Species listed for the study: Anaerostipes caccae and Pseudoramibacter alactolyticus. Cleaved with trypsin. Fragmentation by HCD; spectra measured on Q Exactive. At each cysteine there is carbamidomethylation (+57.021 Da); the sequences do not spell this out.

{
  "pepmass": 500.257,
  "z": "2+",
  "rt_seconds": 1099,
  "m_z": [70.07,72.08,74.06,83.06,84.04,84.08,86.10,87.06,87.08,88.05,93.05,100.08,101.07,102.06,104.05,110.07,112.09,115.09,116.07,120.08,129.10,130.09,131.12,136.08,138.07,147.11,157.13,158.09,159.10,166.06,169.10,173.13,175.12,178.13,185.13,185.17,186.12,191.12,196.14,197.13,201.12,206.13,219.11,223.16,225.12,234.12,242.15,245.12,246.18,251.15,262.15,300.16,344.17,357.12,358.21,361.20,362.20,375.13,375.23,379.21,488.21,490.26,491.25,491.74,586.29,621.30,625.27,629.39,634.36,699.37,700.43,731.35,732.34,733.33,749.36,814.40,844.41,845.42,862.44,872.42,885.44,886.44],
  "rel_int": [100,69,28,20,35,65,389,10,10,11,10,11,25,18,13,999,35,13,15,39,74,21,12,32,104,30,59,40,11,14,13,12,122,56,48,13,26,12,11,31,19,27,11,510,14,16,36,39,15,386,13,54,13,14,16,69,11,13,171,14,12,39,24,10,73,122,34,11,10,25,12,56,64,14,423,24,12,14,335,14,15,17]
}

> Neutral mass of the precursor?
The calculation (m/z − 1.00728) × 2 returns 998.499 Da.

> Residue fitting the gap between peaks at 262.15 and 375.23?
The separation is 113.08, consistent with leucine or isoleucine (L/I) at residue mass 113.08.

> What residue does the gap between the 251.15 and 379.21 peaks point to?
The spacing of 128.06 matches glutamine (Q), whose residue mass is 128.06.

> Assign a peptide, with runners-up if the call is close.
HLQMDLSR (prob. 99%)

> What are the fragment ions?
84.04 -> Imm-Q-NH3, 86.10 -> Imm-L/I, 101.07 -> Imm-Q, 104.05 -> Imm-M, 110.07 -> Imm-H, 112.09 -> Imm-R-NH3, 158.09 -> y1-NH3, 173.13 -> LS-CO internal, 175.12 -> y1, 201.12 -> LS internal, 223.16 -> a2, 242.15 -> LQ internal, 245.12 -> y2-NH3, 251.15 -> b2, 262.15 -> y2, 358.21 -> y3-NH3, 361.20 -> b3-H2O, 375.13 -> QMD internal, 375.23 -> y3, 379.21 -> b3, 488.21 -> LQMD internal, 490.26 -> y4, 491.25 -> parent-H2O^2, 491.74 -> parent-NH3^2, 621.30 -> y5, 625.27 -> b5, 731.35 -> y6-H2O, 732.34 -> y6-NH3, 749.36 -> y6, 845.42 -> y7-NH3, 862.44 -> y7

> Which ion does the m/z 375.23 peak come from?
That peak, m/z 375.23, is y3: the last 3 residues (LSR), charge 1+.

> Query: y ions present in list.
y1, y2, y3, y4, y5, y6 and y7.